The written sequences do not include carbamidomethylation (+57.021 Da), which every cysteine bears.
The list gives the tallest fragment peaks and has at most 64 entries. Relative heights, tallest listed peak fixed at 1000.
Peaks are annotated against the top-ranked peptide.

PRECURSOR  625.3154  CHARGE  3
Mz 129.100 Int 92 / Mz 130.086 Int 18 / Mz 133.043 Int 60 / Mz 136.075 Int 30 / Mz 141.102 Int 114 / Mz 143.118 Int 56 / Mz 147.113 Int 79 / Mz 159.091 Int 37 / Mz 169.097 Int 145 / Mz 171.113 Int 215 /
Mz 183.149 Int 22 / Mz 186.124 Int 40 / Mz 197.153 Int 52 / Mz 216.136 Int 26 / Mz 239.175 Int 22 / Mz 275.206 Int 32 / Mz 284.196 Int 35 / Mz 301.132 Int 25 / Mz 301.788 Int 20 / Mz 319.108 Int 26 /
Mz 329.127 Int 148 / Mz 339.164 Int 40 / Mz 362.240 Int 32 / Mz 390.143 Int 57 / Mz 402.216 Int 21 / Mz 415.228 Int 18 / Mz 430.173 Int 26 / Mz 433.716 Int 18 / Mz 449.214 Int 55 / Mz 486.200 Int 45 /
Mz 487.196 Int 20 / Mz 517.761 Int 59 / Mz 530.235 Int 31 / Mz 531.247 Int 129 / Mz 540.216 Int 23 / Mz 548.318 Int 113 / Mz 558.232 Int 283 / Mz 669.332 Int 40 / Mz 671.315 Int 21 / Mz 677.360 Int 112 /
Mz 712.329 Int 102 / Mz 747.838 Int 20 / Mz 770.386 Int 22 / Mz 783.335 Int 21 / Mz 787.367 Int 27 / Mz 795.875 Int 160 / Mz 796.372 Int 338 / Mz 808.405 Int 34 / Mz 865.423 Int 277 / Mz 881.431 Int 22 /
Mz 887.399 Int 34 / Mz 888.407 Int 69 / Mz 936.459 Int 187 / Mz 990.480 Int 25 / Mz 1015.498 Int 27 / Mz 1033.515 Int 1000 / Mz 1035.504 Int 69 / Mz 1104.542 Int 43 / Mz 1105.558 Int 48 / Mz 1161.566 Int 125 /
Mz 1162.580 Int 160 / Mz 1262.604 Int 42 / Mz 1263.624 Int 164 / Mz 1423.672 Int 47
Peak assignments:
* 147.113 = y1 +K
* 275.206 = y2 +K
* 362.240 = y3 +S
* 548.318 = y4 +W
* 677.360 = y5 +E
* 808.405 = y6 +M
* 865.423 = y7 +G
* 936.459 = y8 +A
* 1033.515 = y9 +P
* 1104.542 = y10 +A
* 1161.566 = y11 +G
* 795.875 = y15^2
* 171.113 = b2 +IG
* 284.196 = b3 +L
* 770.386 = b8
* 130.086 = y1-NH3
* 1015.498 = y9-H2O
* 143.118 = a2
* 141.102 = internal PA-CO
* 169.097 = internal PA
* 216.136 = internal SK
* 319.108 = internal CTG
* 329.127 = internal PAC
* 390.143 = internal ACTG
* 402.216 = internal WSK
* 430.173 = internal PACT
* 486.200 = internal PAGME
* 487.196 = internal PACTG
* 558.232 = internal PACTGA
* 133.043 = imm(C(cam))
* 159.091 = imm(W)
Proposed sequence: IGLPACTGAPAGMEWSKK
Probability correct: 99%
Monoisotopic mass: 1872.9226 Da; Precursor error: +0.9 ppm; Matched intensity: 65%; Cleavages seen: 13 of 17; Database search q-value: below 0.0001; Source protein: Asl1-like glycosyl hydrolase catalytic domain-containing protein (SMACR_07269, A0A8S8ZTB0); Taxon: Sordaria macrospora; Precursor neutral mass: 1872.924 Da; Order taken from the database: I1-G2, P4-T7

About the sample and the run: Sample species: Sordaria macrospora. Conditions of this sample: strain: R19027 (wild type); genotype: wild type; genome: PRJNA391581; material: mycelium; time: 7 days; medium: BMM liquid medium; method: trypsin digestion, pH 8. The proteins underwent trypsin digestion.